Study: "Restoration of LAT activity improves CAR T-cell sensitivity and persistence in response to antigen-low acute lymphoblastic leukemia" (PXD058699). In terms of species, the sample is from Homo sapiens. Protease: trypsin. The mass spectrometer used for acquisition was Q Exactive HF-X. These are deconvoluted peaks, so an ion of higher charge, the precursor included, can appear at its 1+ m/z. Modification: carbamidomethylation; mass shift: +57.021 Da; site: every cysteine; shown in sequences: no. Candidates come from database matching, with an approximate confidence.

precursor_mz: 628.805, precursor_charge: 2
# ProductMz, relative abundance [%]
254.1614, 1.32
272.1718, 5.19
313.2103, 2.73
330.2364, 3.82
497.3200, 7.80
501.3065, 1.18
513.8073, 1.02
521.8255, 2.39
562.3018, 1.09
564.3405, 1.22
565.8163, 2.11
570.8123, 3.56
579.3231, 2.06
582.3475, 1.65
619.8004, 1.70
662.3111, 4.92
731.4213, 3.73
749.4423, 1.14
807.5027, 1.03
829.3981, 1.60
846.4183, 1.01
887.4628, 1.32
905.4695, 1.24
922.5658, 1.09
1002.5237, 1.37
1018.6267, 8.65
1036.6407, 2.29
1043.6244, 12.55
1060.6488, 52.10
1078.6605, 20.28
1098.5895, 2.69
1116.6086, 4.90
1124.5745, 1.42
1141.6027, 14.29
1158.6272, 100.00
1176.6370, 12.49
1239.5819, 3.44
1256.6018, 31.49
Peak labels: 272.1718 [y2+] | 497.3200 [y4+] | 313.2103 [b2+] | 254.1614 [y2-H2O+] | 846.4183 [y7-H3PO4+] | 1002.5237 [y8-H3PO4+] | 662.3111 [b5-H3PO4+] | 887.4628 [b7-H3PO4+] | 619.8004 [p-H2O++] | 1256.6018 [p+]
Call: RRS[+79.9663]LS[+79.9663]PKPR
Confidence: fairly confident, 90%
Chemical formula: C46H87N19O18P2 | Intensity explained: 18% | Bonds covered: 3 of 8 | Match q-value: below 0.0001 | Precursor neutral mass: 1255.595 Da